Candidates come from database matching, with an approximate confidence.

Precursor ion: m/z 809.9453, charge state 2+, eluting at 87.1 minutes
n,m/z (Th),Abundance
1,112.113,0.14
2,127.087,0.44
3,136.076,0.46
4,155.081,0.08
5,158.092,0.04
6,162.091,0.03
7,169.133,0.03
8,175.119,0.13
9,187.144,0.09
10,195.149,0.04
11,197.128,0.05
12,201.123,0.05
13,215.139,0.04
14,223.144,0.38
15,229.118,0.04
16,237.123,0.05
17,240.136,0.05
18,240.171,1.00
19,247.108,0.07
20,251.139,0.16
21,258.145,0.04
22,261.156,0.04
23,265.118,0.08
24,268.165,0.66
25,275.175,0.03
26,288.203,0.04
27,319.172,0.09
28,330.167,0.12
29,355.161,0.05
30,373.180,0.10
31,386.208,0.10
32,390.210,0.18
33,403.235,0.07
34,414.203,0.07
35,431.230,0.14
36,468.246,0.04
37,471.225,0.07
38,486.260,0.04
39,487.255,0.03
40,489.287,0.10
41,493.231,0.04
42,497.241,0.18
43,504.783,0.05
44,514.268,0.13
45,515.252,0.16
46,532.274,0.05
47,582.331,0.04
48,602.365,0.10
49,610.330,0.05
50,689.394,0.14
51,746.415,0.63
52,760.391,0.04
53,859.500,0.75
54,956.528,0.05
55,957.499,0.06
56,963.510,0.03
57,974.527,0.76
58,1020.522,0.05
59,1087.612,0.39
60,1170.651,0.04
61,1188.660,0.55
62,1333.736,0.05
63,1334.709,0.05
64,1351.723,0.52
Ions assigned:
127.087	a1
136.076	immonium Y
155.081	b1
158.092	y1-NH3
175.119	y1
187.144	internal-TL-CO
197.128	internal-TL-H2O
201.123	internal-SL
215.139	internal-TL
229.118	internal-LD
237.123	internal-YT-CO
240.136	internal-LGS-H2O
240.171	a2
247.108	internal-YT-H2O
251.139	b2-NH3
258.145	internal-LGS
265.118	internal-YT
268.165	b2
319.172	y3
330.167	internal-TLD
373.180	y4-NH3
390.210	y4
403.235	a3
414.203	b3-NH3
431.230	b3
493.231	internal-YTLD
514.268	b4-H2O
515.252	b4-NH3
532.274	b4
602.365	y6
689.394	y7
746.415	y8
760.391	b6
859.500	y9
957.499	y10-NH3
974.527	y10
1087.612	y11
1170.651	y12-H2O
1188.660	y12
1351.723	y13
Sequences that fit:
1. (+26)-QLYTLDLGSLVAGSR	very likely, 85%
Mods: an acetaldehyde adduct on the N-terminus; Precursor mass error: +2.1 ppm; Bonds covered: 12 of 14; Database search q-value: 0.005; Source protein: ATP-dependent Clp protease ATP-binding subunit ClpC1 (clpC1, A0R574); Position in protein: 246-260; Residues whose order the peaks leave open: L10-V11, G13-S14

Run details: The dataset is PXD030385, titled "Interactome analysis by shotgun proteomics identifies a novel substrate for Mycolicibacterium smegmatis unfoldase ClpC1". The material is from Mycolicibacterium smegmatis MC2 155. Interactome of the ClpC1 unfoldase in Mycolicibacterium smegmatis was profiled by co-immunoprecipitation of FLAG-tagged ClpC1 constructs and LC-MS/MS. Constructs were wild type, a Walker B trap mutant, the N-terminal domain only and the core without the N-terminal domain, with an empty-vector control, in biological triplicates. Experimental condition: strain: MC2155; treatment: anti-FLAG co-immunoprecipitation. Protease: trypsin. Instrument used: Q Exactive.